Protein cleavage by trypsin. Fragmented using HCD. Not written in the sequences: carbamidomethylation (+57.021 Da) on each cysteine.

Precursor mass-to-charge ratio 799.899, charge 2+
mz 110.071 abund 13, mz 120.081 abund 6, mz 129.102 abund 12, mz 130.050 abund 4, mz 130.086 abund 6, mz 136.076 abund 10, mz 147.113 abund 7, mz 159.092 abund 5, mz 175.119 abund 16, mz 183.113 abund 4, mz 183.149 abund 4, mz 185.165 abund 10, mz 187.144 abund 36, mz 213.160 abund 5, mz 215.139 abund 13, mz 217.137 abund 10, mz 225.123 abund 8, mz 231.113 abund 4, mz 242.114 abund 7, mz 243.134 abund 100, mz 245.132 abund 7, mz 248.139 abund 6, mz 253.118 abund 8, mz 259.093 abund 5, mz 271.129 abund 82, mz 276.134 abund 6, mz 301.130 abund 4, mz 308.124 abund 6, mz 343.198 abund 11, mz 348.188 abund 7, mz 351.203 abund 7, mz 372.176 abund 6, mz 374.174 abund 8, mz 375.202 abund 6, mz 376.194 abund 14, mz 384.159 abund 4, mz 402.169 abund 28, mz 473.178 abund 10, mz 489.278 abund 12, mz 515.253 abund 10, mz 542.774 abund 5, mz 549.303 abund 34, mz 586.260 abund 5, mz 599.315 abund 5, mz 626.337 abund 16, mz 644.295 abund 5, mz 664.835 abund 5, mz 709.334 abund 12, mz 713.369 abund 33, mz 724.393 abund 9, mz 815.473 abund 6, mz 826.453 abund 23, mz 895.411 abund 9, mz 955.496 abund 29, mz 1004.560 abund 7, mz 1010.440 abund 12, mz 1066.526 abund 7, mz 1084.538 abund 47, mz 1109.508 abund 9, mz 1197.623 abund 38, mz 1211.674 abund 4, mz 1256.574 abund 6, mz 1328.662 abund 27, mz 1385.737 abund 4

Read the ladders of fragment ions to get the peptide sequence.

Taking the precursor at m/z 799.899 with its charge of 2+, we get a neutral mass of 1597.783 Da.

y ladder as read from the C-terminus, with water plus a proton (19.018) as the base:
y1 175.119: +156.101 = R
y3 376.194: +201.075 = a gap consistent with N + S
y4 489.278: +113.084 = L/I
y5 626.337: +137.059 = H
y6 713.369: +87.032 = S
y7 826.453: +113.084 = L/I
y8 955.496: +129.043 = E
y9 1084.538: +129.042 = E
y10 1197.623: +113.085 = L/I
y11 1328.662: +131.039 = M
From: last y ion; to: whole peptide (MH+); difference: 270.13 = a gap consistent with N + R

b series, N-terminal residue first, counted from a proton (1.007):
b(n) 271.129: +270.122 = an unread stretch
b(n) 402.169: +131.040 = M
b(n) 515.253: +113.084 = L/I
b(n) 644.295: +129.042 = E

Sequence with mass gaps: [270.122]MLEELSHL[201.075]R. Mass does not tell L from I, so L stands for either.

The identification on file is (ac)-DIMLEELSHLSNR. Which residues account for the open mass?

270.122 = (ac)-DI (calculated 270.122)
201.075 = SN (calculated 201.075)
Its calculated mass is 1597.777 Da, and the precursor gives 1597.783.

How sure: firm, 99%
Peak identities:
175.119: y1+
376.194: y3+
489.278: y4+
626.337: y5+
713.369: y6+
826.453: y7+
955.496: y8+
1084.538: y9+
542.774: y9++
1197.623: y10+
599.315: y10++
1328.662: y11+
664.835: y11++
271.129: b2+
402.169: b3+
515.253: b4+
644.295: b5+
1066.526: y9-H2O+
253.118: b2-H2O+
384.159: b3-H2O+
130.050: a1+
243.134: a2+
374.174: a3+
217.137: int IM-CO
245.132: int IM
259.093: int EE
372.176: int LEE
110.071: imm. H